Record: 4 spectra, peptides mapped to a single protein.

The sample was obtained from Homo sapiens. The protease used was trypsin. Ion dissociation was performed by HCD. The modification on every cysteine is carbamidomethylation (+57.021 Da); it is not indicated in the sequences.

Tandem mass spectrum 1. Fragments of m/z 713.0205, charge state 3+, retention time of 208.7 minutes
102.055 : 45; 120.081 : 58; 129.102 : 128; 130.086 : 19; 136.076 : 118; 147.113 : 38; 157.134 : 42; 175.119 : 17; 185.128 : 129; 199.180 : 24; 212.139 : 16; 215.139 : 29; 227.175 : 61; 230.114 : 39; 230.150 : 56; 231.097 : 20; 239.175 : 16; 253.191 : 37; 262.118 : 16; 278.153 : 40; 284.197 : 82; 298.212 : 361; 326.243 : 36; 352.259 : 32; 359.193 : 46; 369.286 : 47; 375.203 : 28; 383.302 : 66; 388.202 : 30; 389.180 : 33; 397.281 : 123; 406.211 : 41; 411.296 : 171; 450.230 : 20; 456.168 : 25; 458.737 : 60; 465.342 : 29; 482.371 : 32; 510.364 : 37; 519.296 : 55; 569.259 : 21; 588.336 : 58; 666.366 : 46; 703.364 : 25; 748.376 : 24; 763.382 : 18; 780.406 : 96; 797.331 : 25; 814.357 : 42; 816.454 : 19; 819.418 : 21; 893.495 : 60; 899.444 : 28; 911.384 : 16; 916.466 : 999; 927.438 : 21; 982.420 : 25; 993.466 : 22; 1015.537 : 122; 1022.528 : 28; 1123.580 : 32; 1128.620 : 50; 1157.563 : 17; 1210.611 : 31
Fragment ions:
ion	m/z
y1	147.113
y2	278.153
y3	406.211
y4	519.296
y5	666.366
y6	780.406
y7	893.495
y8	1022.528
y9	1123.580
y10	1210.611
b2	230.150
b3	359.193
b7	814.357
b8	927.438
y1-H2O	129.102
y1-NH3	130.086
y3-H2O	388.202
y6-NH3	763.382
b2-H2O	212.139
b7-NH3	797.331
a8	899.444
E immonium	102.055
F immonium	120.081
Top candidate: TKEPEDNLSTELNFLQMK
Confidence: 99%

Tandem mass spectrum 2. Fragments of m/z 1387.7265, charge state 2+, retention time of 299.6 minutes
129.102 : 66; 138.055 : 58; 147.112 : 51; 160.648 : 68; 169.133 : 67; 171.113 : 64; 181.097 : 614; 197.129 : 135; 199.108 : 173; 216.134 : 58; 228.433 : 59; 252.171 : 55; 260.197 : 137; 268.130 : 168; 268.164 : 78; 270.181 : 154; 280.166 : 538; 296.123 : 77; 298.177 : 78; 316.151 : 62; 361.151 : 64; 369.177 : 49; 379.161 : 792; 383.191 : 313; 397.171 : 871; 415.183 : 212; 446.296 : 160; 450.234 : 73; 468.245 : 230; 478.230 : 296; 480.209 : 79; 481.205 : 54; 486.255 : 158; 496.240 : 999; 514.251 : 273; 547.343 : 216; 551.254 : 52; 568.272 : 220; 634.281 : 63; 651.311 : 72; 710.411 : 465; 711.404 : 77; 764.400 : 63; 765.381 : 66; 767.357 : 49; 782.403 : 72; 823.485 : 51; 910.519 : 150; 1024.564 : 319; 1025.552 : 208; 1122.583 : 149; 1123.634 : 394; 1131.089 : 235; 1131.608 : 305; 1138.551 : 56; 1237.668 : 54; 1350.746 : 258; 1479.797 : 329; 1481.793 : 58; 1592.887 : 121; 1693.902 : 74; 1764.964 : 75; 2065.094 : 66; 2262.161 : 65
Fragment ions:
ion	m/z
y1	147.112
y2	260.197
y4	446.296
y5	547.343
y6	710.411
y7	823.485
y8	910.519
y9	1024.564
y10	1123.634
y12	1350.746
y13	1479.797
y14	1592.887
y16	1764.964
y19	2065.094
y21++	1131.089
b4	415.183
b5	514.251
y1-H2O	129.102
y21-NH3++	1122.583
b3-H2O	296.123
b4-H2O	397.171
b5-H2O	496.240
a5	486.255
int VP-CO	169.133
int VA	171.113
int PT-H2O	181.097
int VP	197.129
int PT	199.108
int PVA	268.164
int PTV-H2O	280.166
int PTV	298.177
int PVAD	383.191
int NSIY	478.230
int PVADNA	568.272
Top candidate: ESPTVPVADNATIENIVNSIYTSVLK
Confidence: 99%

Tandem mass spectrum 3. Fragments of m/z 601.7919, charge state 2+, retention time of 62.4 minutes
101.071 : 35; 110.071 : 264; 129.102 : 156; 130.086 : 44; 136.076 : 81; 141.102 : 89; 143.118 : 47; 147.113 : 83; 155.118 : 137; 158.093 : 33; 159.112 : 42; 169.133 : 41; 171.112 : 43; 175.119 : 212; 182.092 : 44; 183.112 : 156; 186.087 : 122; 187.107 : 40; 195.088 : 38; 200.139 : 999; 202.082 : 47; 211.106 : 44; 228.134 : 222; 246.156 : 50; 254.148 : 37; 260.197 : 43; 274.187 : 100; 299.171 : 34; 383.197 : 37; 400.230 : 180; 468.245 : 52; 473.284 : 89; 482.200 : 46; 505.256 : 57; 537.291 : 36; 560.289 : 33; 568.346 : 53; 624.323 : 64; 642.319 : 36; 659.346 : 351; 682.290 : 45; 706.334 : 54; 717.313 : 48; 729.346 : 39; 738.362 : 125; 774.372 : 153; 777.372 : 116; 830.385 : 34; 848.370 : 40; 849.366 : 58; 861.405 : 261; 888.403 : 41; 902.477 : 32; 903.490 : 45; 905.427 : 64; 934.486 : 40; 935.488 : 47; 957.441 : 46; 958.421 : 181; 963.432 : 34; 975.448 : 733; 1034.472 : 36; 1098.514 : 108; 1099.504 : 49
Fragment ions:
ion	m/z
y1	175.119
y2	246.156
y4	473.284
y6	659.346
y7	774.372
y8	861.405
y9	975.448
b2	228.134
y1-NH3	158.093
y6-NH3	642.319
y9-NH3	958.421
b2-NH3	211.106
a2	200.139
int NS	202.082
Top candidate: NINSN[+0.9840]GENLAR
Confidence: 99%
Likely also present: ANLQATSEDVR, charge 2, m/z 602.30; its peaks: b2 186.087, y2 274.187, b3 299.171, y6 706.334, y7 777.372, y8 905.427

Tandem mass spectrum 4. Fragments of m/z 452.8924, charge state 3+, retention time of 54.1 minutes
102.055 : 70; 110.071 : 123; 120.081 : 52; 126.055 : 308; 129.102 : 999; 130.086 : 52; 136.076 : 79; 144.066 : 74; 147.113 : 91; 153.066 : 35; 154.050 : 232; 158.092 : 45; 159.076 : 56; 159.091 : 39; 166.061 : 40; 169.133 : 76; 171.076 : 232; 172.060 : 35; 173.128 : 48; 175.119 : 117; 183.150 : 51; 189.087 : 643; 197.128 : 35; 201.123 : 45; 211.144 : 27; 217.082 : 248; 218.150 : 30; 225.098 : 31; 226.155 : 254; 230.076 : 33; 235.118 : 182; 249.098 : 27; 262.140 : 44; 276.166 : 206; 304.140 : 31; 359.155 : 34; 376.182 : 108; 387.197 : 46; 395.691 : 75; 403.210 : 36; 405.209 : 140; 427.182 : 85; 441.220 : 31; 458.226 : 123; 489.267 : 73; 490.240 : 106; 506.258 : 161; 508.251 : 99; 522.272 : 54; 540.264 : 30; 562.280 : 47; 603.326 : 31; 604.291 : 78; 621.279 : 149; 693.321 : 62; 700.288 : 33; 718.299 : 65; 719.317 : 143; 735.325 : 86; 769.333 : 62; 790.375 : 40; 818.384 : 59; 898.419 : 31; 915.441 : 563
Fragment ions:
ion	m/z
y1	147.113
y2	262.140
y3	376.182
y4	489.267
y5	604.291
y6	719.317
y7	818.384
y8	915.441
y8++	458.226
y9++	522.272
b2	217.082
y1-H2O	129.102
y1-NH3	130.086
y3-NH3	359.155
y8-NH3	898.419
y10-NH3++	562.280
a2	189.087
int PVDD	427.182
int PVDDI	540.264
E immonium	102.055
Top candidate: SEPKPVDDINDK
Confidence: 99%

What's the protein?
Fibrous sheath-interacting protein 2 (FSIP2, Q5CZC0).